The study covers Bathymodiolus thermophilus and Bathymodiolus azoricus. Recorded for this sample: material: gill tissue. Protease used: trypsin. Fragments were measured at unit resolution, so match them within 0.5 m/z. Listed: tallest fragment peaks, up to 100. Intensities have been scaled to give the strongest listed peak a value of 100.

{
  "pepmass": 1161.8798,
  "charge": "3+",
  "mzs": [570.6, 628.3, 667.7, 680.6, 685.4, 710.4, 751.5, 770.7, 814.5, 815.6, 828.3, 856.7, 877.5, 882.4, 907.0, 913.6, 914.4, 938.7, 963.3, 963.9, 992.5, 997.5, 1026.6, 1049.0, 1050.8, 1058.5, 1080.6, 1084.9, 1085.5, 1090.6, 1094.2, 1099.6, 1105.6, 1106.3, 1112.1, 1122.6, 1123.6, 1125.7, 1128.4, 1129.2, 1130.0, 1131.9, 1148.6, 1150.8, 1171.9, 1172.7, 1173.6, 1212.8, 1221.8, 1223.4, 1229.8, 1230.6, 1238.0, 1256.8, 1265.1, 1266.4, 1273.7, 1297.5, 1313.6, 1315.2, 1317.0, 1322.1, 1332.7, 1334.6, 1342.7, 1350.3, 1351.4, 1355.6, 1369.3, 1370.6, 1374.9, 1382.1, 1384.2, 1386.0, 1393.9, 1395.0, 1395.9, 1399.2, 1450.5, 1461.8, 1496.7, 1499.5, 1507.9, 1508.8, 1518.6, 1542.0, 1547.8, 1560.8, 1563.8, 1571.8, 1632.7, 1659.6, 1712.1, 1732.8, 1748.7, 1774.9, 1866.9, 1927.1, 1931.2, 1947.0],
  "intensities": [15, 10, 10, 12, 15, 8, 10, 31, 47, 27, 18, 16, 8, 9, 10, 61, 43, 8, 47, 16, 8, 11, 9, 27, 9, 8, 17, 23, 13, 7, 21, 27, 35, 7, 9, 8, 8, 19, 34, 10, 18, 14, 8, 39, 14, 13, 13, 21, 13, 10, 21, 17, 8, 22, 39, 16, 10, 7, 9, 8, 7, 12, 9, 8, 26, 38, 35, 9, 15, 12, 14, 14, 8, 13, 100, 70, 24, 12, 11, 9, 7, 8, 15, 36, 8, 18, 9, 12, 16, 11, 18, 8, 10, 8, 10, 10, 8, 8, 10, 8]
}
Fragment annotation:
| m/z | ion |
|---|---|
| 814.5 | y8 |
| 913.6 | y9 |
| 1026.6 | y10 |
| 570.6 | y11++ |
| 770.7 | y15++ |
| 1712.1 | y17 |
| 856.7 | y17++ |
| 963.3 | y19++ |
| 1084.9 | y22++ |
| 1128.4 | y23++ |
| 1171.9 | y24++ |
| 1350.3 | y28++ |
| 1393.9 | y29++ |
| 1450.5 | y30++ |
| 1507.9 | y31++ |
| 1571.8 | y32++ |
| 1105.6 | y34+++ |
| 1058.5 | b23++ |
| 710.4 | y7-NH3 |
| 1122.6 | y11-NH3 |
| 992.5 | b22-H2O++ |
| 1049.0 | y21++ or b23-H2O++ |
| 1229.8 | b26++ or b13 |
| 815.6 | y8 M+1 |
| 914.4 | y9 M+1 |
Peptide matches:
1. GIGNQDLSGNSVSSAGDVNGDGLDDLIVSAHGAESR (prob. 0.99)
Molecular formula: C140H227N45O59; Error: +0.9 ppm; Matched intensity: 38%; Backbone bonds with an ion: 17 of 35; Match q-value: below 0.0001; Measured neutral mass: 3482.618 Da